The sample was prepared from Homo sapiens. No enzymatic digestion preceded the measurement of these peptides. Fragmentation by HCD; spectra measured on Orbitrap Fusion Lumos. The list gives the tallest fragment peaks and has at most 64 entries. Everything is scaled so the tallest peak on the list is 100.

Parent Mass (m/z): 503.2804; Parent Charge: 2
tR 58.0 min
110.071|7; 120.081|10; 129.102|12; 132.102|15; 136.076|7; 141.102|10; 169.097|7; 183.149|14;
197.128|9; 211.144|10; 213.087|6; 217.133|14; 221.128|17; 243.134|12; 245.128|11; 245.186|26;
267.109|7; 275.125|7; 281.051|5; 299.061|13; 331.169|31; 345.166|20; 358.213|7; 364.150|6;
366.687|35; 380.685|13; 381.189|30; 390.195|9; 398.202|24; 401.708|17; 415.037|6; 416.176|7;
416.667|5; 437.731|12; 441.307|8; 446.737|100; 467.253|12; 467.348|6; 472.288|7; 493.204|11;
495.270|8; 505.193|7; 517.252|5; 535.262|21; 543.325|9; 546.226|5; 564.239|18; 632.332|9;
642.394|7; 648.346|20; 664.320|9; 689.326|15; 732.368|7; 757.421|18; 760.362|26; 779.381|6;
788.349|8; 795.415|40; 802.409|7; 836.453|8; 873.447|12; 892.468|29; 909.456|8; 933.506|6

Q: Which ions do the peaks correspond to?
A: y1 = 132.102, y3 = 398.202, y4 = 535.262, y5 = 648.346, y6 = 795.415, y7 = 892.468, y7 2+ = 446.737, b2 = 211.144, b3 = 358.213, b7 2+ = 437.731, y2-H2O = 243.134, y4-H2O = 517.252, a2 = 183.149, int PFIH = 495.270, int PFIHH = 632.332, immonium H = 110.071, immonium F = 120.081

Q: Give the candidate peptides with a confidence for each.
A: LPFIHHEL
Confidence: 0.99
Close rivals: none
Probably co-isolated: APEEHPVLL (2+, m/z 502.77): b2 = 169.097, y2 = 245.186, y4 = 441.307, b5 = 564.239, b7 = 760.362, y7 = 836.453, b8 = 873.447, y8 = 933.506